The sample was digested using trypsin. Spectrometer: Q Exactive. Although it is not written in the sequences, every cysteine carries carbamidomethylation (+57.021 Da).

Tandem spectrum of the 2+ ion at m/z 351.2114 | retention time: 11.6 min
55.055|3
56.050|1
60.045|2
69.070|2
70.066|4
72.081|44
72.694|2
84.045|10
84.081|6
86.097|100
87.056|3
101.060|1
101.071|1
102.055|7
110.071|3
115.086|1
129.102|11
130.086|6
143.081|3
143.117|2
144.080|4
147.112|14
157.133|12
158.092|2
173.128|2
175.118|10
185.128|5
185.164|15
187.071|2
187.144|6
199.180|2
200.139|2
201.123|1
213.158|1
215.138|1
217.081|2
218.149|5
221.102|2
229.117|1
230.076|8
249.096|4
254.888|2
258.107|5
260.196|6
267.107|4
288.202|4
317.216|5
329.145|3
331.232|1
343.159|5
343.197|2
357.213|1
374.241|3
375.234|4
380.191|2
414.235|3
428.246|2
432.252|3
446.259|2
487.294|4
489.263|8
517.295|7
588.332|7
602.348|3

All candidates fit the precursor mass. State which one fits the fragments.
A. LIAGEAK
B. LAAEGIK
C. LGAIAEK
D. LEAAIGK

Answer: B
Number of matched b and y ions: 3 for A, 7 for B, 2 for C and 3 for D.

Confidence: 0.99
Fragment matches:
y1: 147.112
y2: 260.196
y3: 317.216
y4: 446.259
y5: 517.295
y6: 588.332
b2: 185.128
y1-H2O: 129.102
y1-NH3: 130.086
y4-H2O: 428.246
a2: 157.133
internal AA-CO: 115.086
internal AA: 143.081
internal EG: 187.071
internal AEG: 258.107
internal AAEG: 329.145
Imm-E-H2O: 84.045
Imm-K-NH3: 84.081
Imm-L/I: 86.097
Imm-E: 102.055